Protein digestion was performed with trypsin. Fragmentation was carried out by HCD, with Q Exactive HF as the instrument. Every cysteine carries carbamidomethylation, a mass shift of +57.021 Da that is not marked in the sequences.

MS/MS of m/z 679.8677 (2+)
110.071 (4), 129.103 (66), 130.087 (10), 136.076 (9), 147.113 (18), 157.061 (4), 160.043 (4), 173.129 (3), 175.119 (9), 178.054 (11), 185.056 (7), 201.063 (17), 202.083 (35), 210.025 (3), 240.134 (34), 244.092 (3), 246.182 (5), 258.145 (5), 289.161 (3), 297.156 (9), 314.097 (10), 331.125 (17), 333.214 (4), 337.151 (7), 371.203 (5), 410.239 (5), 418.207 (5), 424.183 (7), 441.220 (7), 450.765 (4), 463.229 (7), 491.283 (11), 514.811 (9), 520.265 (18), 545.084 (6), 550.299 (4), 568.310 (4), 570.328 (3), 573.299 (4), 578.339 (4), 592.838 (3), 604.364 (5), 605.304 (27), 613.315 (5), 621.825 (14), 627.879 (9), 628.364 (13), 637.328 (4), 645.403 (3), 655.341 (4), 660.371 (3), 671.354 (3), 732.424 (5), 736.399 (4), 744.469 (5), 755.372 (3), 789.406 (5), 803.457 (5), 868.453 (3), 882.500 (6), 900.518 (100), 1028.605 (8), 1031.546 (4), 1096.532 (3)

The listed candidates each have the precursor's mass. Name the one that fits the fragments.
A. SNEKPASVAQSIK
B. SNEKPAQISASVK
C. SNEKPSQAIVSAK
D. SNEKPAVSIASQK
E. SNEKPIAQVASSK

Pick B, SNEKPAQISASVK. The counts of b and y ions that match are 10 for A, 15 for B, 8 for C, 9 for D and 10 for E.

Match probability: 99%
Fragment ions:
900.52,y9
129.10,y1-H2O
202.08,b2
240.13,int. EK-H2O
147.11,y1
331.13,b3
491.28,y5
130.09,y1-NH3
314.10,b3-NH3
514.81,y10^2
297.16,int. PAQ
1028.61,y10
185.06,b2-NH3
882.50,y9-H2O
410.24,int. PAQI
803.46,y8
604.36,y6
732.42,y7
246.18,y2
258.15,int. EK
568.31,int. PAQISA
333.21,y3
450.77,y9^2
244.09,int. NE
755.37,b7
671.35,parent-NH3^2
570.33,y11-H2O^2
1096.53,b11-NH3
868.45,b8